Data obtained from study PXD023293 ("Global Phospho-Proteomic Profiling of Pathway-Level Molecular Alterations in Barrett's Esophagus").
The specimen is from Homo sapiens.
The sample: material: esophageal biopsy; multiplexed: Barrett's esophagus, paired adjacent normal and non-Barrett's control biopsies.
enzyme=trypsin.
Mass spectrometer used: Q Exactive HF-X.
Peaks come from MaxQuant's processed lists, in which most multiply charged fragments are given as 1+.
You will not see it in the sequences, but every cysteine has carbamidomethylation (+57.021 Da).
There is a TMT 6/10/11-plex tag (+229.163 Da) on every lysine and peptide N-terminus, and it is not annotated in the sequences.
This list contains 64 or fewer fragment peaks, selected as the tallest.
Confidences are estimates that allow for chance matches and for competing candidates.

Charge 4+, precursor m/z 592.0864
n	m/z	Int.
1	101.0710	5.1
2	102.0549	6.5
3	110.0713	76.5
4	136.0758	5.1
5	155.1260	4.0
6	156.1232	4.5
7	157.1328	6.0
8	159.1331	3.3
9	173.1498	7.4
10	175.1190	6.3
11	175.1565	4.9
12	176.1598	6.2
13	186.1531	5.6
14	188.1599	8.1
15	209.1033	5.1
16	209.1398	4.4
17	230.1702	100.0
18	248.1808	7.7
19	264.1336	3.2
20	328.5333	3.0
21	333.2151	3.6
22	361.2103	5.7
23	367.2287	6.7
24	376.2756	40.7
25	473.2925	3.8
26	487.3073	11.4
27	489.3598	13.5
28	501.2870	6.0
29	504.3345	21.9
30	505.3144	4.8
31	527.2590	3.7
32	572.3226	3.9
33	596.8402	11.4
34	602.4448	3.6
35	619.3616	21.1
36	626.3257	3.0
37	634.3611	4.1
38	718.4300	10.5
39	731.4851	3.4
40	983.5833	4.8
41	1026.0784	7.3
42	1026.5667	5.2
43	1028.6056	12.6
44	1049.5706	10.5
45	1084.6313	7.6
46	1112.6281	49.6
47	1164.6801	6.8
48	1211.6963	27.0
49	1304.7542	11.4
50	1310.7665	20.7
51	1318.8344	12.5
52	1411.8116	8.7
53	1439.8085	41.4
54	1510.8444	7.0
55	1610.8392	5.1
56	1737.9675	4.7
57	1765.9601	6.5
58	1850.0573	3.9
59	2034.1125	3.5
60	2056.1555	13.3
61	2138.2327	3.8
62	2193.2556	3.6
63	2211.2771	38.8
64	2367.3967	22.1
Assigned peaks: 101.0710 is Imm-Q, 102.0549 is Imm-E, 110.0713 is Imm-H, 209.1033 is int(AH), 230.1702 is intact tag, 264.1336 is b2(2+), 328.5333 is b4(3+), 367.2287 is b1, 376.2756 is y1, 487.3073 is y2-17, 504.3345 is y2, 527.2590 is b2, 619.3616 is y3, 626.3257 is b3, 718.4300 is y4, 983.5833 is b4, 1084.6313 is a5, 1112.6281 is b5, 1211.6963 is b6, 1310.7665 is b7, 1411.8116 is a8, 1439.8085 is b8, 1510.8444 is b9
Best hit: HCVKEVVEAHVDQK (confidence 99%)
PTMs: only the fixed ones
Chemical formula: C95[13C]12H176N25[15N]3O29S
Precursor error: -1.2 ppm
Matched intensity: 61%
Protein: Glutamine amidotransferase-like class 1 domain-containing protein 3, mitochondrial (GATD3, P0DPI2)
Protein positions: 220-233
Taxon: Homo sapiens
Observed mass: 2364.316 Da
Order not fixed by the main ion series: none